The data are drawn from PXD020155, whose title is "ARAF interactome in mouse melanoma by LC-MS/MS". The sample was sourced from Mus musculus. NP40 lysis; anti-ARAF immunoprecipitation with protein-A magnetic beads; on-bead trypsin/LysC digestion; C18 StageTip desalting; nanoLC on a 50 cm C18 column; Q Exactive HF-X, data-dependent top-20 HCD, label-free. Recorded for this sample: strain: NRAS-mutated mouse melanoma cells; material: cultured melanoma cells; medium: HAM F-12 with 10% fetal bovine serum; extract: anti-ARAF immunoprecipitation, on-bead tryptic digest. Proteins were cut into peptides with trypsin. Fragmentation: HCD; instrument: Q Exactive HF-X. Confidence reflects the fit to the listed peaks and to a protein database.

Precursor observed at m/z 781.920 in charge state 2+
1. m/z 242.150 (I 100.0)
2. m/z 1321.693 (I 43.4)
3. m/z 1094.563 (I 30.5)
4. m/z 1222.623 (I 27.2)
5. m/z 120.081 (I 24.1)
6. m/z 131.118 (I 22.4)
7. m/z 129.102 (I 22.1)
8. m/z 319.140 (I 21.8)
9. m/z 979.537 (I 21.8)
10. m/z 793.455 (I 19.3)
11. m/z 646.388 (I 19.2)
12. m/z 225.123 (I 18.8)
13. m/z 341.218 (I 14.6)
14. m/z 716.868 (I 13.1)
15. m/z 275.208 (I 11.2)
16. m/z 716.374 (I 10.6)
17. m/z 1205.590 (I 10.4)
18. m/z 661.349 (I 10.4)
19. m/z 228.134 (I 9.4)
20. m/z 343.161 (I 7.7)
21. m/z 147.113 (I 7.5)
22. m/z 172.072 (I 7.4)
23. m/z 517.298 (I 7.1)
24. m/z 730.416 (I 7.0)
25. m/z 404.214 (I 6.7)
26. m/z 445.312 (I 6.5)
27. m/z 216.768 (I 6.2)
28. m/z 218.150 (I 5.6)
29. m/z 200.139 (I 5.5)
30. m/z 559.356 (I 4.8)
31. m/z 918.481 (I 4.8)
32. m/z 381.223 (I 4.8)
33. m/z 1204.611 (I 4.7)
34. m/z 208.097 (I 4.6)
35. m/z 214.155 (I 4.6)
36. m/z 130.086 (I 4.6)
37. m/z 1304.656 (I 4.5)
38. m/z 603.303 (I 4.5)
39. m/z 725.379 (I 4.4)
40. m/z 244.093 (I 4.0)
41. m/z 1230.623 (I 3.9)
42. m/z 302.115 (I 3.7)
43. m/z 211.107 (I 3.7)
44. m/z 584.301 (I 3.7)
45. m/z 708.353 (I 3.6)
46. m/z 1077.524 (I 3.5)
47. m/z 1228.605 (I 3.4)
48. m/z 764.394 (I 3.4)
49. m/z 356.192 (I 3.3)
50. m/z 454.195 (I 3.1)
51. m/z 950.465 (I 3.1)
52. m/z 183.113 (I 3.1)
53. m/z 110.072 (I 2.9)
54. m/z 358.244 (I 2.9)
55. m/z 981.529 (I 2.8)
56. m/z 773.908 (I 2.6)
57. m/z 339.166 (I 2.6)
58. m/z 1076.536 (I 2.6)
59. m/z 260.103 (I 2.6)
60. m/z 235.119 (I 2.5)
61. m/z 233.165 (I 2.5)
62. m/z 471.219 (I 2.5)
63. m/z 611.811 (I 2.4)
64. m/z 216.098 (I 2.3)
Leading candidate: IQVQDWFSNGIKK
Chance of being right: 99%
PTMs: none
Share of listed intensity explained: 77%
Bonds covered: 11 of 12
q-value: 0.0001
Source protein: E3 ubiquitin-protein ligase MYCBP2 (Mycbp2, Q7TPH6)
Residues whose order the peaks leave open: G10-I11
Peak assignments:
1. m/z 242.150 (I 100.0) b2
2. m/z 1321.693 (I 43.4) y11
3. m/z 1094.563 (I 30.5) y9
4. m/z 1222.623 (I 27.2) y10
5. m/z 120.081 (I 24.1) imm(F)
6. m/z 131.118 (I 22.4) n/a
7. m/z 129.102 (I 22.1) y1-H2O
8. m/z 319.140 (I 21.8) n/a
9. m/z 979.537 (I 21.8) y8
10. m/z 793.455 (I 19.3) y7
11. m/z 646.388 (I 19.2) y6
12. m/z 225.123 (I 18.8) b2-NH3
13. m/z 341.218 (I 14.6) b3
14. m/z 716.868 (I 13.1) y12-NH3^2
15. m/z 275.208 (I 11.2) y2
16. m/z 716.374 (I 10.6) y12-H2O^2
17. m/z 1205.590 (I 10.4) y10-NH3
18. m/z 661.349 (I 10.4) y11^2
19. m/z 228.134 (I 9.4) internal-QV
20. m/z 343.161 (I 7.7) internal-VQD
21. m/z 147.113 (I 7.5) y1
22. m/z 172.072 (I 7.4) internal-NG
23. m/z 517.298 (I 7.1) n/a
24. m/z 730.416 (I 7.0) n/a
25. m/z 404.214 (I 6.7) n/a
26. m/z 445.312 (I 6.5) y4
27. m/z 216.768 (I 6.2) n/a
28. m/z 218.150 (I 5.6) n/a
29. m/z 200.139 (I 5.5) internal-QV-CO
30. m/z 559.356 (I 4.8) y5
31. m/z 918.481 (I 4.8) n/a
32. m/z 381.223 (I 4.8) n/a
33. m/z 1204.611 (I 4.7) y10-H2O
34. m/z 208.097 (I 4.6) n/a
35. m/z 214.155 (I 4.6) a2
36. m/z 130.086 (I 4.6) y1-NH3
37. m/z 1304.656 (I 4.5) y11-NH3
38. m/z 603.303 (I 4.5) y10-NH3^2
39. m/z 725.379 (I 4.4) y12^2
40. m/z 244.093 (I 4.0) internal-QD
41. m/z 1230.623 (I 3.9) n/a
42. m/z 302.115 (I 3.7) internal-DW
43. m/z 211.107 (I 3.7) n/a
44. m/z 584.301 (I 3.7) b5
45. m/z 708.353 (I 3.6) n/a
46. m/z 1077.524 (I 3.5) n/a
47. m/z 1228.605 (I 3.4) n/a
48. m/z 764.394 (I 3.4) n/a
49. m/z 356.192 (I 3.3) internal-QVQ
50. m/z 454.195 (I 3.1) n/a
51. m/z 950.465 (I 3.1) n/a
52. m/z 183.113 (I 3.1) n/a
53. m/z 110.072 (I 2.9) n/a
54. m/z 358.244 (I 2.9) n/a
55. m/z 981.529 (I 2.8) n/a
56. m/z 773.908 (I 2.6) n/a
57. m/z 339.166 (I 2.6) n/a
58. m/z 1076.536 (I 2.6) n/a
59. m/z 260.103 (I 2.6) n/a
60. m/z 235.119 (I 2.5) n/a
61. m/z 233.165 (I 2.5) n/a
62. m/z 471.219 (I 2.5) internal-QVQD
63. m/z 611.811 (I 2.4) y10^2
64. m/z 216.098 (I 2.3) internal-QD-CO